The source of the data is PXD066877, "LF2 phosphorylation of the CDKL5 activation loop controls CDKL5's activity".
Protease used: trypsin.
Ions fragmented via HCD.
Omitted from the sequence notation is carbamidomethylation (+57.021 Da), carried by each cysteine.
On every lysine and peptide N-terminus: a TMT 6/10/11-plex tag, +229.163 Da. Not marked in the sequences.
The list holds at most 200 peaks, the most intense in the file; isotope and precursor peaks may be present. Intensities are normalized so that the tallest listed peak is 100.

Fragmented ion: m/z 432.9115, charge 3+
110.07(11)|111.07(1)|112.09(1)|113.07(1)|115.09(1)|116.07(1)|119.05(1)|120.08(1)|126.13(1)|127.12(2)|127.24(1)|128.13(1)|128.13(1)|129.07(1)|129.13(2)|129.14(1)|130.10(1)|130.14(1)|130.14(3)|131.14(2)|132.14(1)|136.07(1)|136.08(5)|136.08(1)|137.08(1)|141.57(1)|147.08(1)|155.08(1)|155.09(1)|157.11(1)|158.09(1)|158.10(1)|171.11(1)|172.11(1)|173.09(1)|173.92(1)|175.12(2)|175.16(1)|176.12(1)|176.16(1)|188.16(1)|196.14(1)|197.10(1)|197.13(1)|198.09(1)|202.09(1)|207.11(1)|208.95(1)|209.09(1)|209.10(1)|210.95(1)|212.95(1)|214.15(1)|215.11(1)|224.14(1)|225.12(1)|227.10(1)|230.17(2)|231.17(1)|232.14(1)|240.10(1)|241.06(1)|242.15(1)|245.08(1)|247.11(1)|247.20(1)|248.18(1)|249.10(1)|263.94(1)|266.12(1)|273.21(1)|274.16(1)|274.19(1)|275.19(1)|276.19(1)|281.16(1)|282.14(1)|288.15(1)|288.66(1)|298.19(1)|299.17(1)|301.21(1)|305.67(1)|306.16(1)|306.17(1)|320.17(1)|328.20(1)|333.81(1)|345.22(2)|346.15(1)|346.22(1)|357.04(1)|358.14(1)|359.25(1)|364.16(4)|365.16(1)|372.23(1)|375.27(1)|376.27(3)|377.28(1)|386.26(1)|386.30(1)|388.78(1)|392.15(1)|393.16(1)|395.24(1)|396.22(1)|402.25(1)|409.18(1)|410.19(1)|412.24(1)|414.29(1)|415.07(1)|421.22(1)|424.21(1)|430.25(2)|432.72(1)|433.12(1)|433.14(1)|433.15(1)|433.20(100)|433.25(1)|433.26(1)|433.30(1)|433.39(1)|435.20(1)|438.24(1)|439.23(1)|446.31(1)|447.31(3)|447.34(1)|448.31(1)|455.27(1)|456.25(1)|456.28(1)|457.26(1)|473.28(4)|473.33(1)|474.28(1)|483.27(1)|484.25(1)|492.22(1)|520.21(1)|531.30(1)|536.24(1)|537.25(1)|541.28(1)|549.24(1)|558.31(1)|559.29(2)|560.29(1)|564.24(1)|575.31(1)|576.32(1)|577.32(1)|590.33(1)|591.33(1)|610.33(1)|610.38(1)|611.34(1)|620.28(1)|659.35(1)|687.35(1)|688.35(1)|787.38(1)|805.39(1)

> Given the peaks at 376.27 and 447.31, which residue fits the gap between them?
Spacing 71.04 -> alanine (A), residue mass 71.04.

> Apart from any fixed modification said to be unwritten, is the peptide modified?
No modifications to list.

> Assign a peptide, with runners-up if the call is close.
AEEQYAK (95%)

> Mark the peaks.
376.27 (y1); 447.31 (y2); 301.21 (b1); 430.25 (b2); 559.29 (b3); 687.35 (b4); 359.25 (y1-NH3); 412.24 (b2-H2O); 541.28 (b3-H2O); 273.21 (a1); 402.25 (a2); 531.30 (a3); 659.35 (a4); 136.08 (Imm-Y); 230.17 (cleaved tag); 126.13 (reporter ion); 127.12 (reporter ion); 128.13 (reporter ion); 128.13 (reporter ion); 129.13 (reporter ion); 129.14 (reporter ion); 130.14 (reporter ion); 130.14 (reporter ion); 131.14 (reporter ion); 132.14 (reporter ion 13C); 137.08 (Imm-Y 13C); 231.17 (cleaved tag 13C); 377.28 (y1 13C); 448.31 (y2 13C); 560.29 (b3 13C); 688.35 (b4 13C)

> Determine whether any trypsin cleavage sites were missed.
No missed cleavages.

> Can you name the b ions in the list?
b1, b2, b3 and b4.

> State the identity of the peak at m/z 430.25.
m/z: 430.25 | Ion: b2 | Description: the first 2 residues (AE), charge 1+

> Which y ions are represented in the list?
y1 and y2.